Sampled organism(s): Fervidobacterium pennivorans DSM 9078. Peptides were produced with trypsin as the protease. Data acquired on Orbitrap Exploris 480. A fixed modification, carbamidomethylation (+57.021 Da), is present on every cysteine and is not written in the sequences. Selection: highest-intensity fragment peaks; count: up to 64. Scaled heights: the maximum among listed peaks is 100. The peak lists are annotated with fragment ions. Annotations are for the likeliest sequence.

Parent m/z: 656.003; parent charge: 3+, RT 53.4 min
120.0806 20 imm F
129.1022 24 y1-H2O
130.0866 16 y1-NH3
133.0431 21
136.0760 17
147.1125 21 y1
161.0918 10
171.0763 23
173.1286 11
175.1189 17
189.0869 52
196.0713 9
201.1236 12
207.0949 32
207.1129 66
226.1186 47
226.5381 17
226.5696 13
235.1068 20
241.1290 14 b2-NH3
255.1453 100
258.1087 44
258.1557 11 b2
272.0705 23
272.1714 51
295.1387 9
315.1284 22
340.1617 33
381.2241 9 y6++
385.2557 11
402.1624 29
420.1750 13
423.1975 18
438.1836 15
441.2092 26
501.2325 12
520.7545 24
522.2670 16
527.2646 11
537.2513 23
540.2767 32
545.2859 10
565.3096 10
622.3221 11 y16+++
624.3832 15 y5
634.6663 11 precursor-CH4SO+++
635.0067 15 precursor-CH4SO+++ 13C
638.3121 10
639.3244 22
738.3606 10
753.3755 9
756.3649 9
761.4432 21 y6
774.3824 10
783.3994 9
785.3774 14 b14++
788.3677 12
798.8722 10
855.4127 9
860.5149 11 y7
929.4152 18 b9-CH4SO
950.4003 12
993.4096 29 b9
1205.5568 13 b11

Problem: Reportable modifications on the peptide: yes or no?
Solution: Yes, it bears oxidation on M6.

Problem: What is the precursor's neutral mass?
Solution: 1964.987 Da, calculated as (m/z − 1.00728) × 3.

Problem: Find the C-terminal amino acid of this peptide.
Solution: K, lysine.

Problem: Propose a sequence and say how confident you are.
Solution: TRPGDM[Oxidation]GFDIVHLNLHK
Est. probability: 0.99